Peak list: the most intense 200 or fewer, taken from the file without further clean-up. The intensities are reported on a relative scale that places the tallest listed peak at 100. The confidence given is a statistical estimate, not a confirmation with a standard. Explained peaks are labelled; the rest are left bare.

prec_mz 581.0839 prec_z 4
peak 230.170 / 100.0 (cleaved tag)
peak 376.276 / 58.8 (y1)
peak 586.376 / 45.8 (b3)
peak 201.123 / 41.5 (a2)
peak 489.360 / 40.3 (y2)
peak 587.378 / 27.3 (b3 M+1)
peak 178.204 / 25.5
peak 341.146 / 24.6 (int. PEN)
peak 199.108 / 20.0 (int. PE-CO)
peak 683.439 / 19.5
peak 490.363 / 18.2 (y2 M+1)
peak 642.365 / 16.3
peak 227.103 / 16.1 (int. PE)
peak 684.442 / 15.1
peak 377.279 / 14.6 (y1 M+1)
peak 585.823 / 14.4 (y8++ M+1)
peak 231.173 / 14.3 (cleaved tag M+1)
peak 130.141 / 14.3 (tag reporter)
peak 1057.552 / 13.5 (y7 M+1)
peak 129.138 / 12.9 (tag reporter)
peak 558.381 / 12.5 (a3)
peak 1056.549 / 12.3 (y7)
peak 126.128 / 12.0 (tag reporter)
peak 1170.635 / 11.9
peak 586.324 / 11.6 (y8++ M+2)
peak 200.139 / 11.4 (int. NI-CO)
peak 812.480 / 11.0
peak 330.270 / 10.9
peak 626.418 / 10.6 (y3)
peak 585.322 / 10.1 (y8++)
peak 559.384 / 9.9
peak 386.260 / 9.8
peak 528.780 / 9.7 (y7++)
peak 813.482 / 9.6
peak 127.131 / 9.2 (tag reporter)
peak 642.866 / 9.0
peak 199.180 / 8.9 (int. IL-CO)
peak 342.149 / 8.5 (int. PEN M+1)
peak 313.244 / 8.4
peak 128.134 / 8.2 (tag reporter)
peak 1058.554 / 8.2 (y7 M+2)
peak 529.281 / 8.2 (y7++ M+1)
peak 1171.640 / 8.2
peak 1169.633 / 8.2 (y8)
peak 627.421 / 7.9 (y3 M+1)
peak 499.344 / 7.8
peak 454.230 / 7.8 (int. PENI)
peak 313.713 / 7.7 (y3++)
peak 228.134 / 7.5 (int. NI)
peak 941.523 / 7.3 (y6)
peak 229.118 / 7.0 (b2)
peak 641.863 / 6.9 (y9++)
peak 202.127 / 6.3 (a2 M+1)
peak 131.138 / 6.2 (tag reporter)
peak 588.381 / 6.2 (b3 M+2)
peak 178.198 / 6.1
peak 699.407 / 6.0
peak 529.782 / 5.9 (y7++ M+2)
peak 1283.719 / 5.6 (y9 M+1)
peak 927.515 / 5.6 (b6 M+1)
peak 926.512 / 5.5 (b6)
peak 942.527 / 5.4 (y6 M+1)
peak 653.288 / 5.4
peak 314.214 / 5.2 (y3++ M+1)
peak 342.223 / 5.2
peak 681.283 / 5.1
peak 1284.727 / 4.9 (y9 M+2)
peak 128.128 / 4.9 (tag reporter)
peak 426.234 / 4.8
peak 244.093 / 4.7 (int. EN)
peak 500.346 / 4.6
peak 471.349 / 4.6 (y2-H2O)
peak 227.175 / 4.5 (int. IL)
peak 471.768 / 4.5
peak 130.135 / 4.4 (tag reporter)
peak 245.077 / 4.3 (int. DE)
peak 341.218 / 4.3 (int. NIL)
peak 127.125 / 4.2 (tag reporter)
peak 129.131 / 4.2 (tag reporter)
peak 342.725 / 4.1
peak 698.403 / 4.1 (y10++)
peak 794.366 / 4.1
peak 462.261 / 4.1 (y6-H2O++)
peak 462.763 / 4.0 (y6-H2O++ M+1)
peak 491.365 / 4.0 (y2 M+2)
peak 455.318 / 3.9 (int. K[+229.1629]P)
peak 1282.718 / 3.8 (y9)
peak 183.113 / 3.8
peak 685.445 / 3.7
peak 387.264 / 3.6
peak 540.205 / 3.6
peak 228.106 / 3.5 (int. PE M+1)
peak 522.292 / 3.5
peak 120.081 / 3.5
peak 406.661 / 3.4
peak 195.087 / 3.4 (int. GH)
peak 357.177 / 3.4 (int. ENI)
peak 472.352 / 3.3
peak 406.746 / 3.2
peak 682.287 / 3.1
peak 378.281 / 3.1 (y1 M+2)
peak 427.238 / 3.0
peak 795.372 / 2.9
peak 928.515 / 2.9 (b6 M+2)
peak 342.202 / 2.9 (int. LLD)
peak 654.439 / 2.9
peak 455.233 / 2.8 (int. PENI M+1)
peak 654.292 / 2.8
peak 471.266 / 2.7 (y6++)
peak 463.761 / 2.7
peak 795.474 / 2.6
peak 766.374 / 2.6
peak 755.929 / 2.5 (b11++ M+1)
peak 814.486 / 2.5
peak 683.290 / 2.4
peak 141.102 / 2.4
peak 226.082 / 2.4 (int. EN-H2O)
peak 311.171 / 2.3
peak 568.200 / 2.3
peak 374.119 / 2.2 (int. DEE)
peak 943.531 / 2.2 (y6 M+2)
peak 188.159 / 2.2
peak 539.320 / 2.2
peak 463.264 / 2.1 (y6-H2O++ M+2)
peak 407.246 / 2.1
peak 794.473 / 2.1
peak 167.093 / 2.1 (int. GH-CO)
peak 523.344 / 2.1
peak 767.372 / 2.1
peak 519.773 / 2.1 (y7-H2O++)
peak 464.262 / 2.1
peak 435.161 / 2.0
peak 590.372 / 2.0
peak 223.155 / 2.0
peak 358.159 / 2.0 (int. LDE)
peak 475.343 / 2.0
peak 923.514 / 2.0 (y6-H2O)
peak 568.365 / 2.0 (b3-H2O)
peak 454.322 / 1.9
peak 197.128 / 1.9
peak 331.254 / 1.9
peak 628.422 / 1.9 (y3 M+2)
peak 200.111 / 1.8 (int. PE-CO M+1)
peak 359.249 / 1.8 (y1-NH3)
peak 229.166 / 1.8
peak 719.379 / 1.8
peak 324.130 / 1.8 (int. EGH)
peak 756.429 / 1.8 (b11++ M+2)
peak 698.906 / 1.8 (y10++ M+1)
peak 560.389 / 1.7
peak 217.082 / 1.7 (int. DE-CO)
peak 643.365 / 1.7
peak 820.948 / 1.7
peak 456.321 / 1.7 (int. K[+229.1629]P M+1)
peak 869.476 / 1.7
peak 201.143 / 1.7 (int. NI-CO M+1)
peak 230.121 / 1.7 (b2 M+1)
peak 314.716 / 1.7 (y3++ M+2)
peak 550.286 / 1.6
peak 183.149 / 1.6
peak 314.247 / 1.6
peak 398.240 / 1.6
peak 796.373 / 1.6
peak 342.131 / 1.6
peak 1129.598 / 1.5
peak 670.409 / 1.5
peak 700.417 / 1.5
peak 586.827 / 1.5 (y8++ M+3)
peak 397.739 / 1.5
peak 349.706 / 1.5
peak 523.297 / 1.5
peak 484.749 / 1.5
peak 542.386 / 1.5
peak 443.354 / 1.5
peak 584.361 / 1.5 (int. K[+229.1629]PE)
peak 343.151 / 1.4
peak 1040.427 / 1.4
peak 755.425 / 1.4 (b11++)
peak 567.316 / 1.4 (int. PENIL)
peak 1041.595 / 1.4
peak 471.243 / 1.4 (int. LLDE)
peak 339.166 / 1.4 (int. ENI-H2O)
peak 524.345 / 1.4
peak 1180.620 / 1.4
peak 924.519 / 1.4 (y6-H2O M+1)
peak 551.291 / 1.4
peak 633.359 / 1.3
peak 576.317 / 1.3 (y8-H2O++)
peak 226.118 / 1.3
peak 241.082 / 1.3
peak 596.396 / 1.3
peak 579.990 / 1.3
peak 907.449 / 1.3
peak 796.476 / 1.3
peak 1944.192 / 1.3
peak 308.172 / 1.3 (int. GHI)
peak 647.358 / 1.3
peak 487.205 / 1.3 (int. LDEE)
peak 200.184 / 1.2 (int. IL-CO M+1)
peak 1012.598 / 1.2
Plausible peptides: {"DLK[+229.1629]PENILLDEEGHIK[+229.1629]": "99%"}
PTMs: a TMT 6/10/11-plex tag on K3 and a TMT 6/10/11-plex tag on K16
Monoisotopic mass: 2320.3044 Da
Share of listed intensity explained: 70%
Backbone bonds with an ion: 11 of 15
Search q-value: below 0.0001
Measured neutral mass: 2320.306 Da
Order taken from the database: D1-L2, P4-N6, E12-G13

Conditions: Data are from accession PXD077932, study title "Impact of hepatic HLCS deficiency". organism=Mus musculus. Experimental condition: run type: fraction series; material: liver; genotype: Hlcs floxed; time: 24 h fasted; tmt mix: eGFP-injected control and iCre-injected Hlcs liver knockout; fraction: 17. Protease used: trypsin. MS/MS on Orbitrap Fusion Lumos, fragmentation by HCD.